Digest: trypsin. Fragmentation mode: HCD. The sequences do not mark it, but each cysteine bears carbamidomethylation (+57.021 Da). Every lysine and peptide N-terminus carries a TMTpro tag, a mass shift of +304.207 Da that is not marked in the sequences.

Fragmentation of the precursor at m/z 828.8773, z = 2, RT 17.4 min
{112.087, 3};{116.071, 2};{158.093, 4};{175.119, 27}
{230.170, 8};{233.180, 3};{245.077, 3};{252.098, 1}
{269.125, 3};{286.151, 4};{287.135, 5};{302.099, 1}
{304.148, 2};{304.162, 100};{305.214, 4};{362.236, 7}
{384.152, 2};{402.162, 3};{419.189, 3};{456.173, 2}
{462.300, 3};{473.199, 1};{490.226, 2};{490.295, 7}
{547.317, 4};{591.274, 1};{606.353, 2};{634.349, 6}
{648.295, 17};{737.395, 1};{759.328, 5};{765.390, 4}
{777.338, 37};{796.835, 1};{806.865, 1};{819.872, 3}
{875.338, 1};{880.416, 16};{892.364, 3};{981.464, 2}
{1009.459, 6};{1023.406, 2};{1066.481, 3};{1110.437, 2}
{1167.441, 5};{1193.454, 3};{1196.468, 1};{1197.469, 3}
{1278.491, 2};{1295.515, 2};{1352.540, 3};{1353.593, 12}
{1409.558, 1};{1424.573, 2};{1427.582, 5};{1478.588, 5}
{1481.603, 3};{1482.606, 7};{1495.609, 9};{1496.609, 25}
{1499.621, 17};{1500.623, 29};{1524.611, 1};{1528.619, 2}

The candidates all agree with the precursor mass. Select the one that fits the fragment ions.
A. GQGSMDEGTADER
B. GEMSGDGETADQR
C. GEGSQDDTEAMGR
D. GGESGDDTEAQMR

A
The number of matched b and y ions is 20 for A, 4 for B, 4 for C and 4 for D.

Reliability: near certain
Annotated peaks: 112.087: imm. R-NH3 | 158.093: y1-NH3 | 175.119: y1 | 245.077: internal-DE | 286.151: y2-H2O | 287.135: y2-NH3 | 302.099: internal-DEG | 304.162: y2 | 305.214: whole tag | 362.236: b1 | 402.162: y3-NH3 | 419.189: y3 | 462.300: a2 | 473.199: y4-NH3 | 490.226: y4 | 490.295: b2 | 547.317: b3 | 591.274: y5 | 606.353: a4 | 634.349: b4 | 648.295: y6 | 737.395: a5 | 759.328: y7-H2O | 765.390: b5 | 777.338: y7 | 819.872: precursor-H2O 2+ | 875.338: y8-NH3 | 880.416: b6 | 892.364: y8 | 981.464: a7 | 1009.459: b7 | 1023.406: y9 | 1066.481: b8 | 1110.437: y10 | 1278.491: y12-NH3 | 1295.515: y12 | 1353.593: b11